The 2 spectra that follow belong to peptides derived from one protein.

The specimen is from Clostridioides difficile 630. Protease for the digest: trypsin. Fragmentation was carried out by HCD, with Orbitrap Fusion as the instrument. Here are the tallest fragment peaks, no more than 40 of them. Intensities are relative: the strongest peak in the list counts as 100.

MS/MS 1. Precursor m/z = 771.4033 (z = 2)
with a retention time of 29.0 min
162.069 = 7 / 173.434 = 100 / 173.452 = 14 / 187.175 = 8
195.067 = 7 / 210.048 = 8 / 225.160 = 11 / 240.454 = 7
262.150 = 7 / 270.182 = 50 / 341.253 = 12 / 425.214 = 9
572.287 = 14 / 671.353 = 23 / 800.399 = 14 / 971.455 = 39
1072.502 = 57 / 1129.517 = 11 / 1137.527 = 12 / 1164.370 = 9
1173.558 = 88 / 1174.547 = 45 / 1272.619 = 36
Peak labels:
m/z 262.150: y2 +SR
m/z 425.214: y3 +Y
m/z 572.287: y4 +F
m/z 671.353: y5 +V
m/z 800.399: y6 +E
m/z 971.455: y8 +GN
m/z 1072.502: y9 +T
m/z 1173.558: y10 +T
m/z 1272.619: y11 +V
m/z 270.182: b3 +VGI
Candidate: VGIVTTGNEVFYSR
Estimated confidence: confident, 99%
Other possibilities: none close

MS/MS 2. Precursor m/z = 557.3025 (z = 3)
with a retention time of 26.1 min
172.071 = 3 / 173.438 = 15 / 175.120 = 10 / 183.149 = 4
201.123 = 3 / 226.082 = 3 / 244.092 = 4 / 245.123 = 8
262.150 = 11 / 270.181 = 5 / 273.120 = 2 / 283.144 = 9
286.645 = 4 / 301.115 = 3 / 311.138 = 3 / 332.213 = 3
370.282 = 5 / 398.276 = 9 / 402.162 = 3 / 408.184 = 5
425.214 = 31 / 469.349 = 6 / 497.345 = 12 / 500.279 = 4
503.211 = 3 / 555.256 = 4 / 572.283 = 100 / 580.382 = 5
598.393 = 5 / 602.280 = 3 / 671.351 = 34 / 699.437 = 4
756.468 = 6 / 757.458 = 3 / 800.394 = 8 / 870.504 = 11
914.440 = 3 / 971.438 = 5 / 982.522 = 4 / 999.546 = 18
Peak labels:
m/z 175.120: y1 +R
m/z 262.150: y2 +S
m/z 425.214: y3 +Y
m/z 572.283: y4 +F
m/z 286.645: y4²⁺
m/z 671.351: y5 +V
m/z 800.394: y6 +E
m/z 914.440: y7 +N
m/z 398.276: b4
m/z 497.345: b5 +V
m/z 598.393: b6 +T
m/z 699.437: b7 +T
m/z 756.468: b8 +G
m/z 870.504: b9 +N
m/z 999.546: b10 +E
m/z 500.279: b10²⁺
m/z 245.123: y2-NH3
m/z 408.184: y3-NH3
m/z 555.256: y4-NH3
m/z 580.382: b6-H2O
m/z 982.522: b10-NH3
m/z 370.282: a4
m/z 469.349: a5
m/z 172.071: int GN
m/z 201.123: int VT
m/z 226.082: int NE-H2O
m/z 244.092: int NE
m/z 270.181: int VGI
m/z 273.120: int TGN
m/z 283.144: int FY-CO
m/z 301.115: int GNE
m/z 311.138: int FY
m/z 402.162: int TGNE
Candidate: KVGIVTTGNEVFYSR
Estimated confidence: confident, 99%
Other possibilities: none close

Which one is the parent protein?
Molybdopterin molybdenumtransferase (CD630_20690, Q188D6).

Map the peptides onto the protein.
KVGIVTTGNEVFYSR (171-185), VGIVTTGNEVFYSR (172-185).

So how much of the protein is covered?
4%, that is 15 of 339 residues.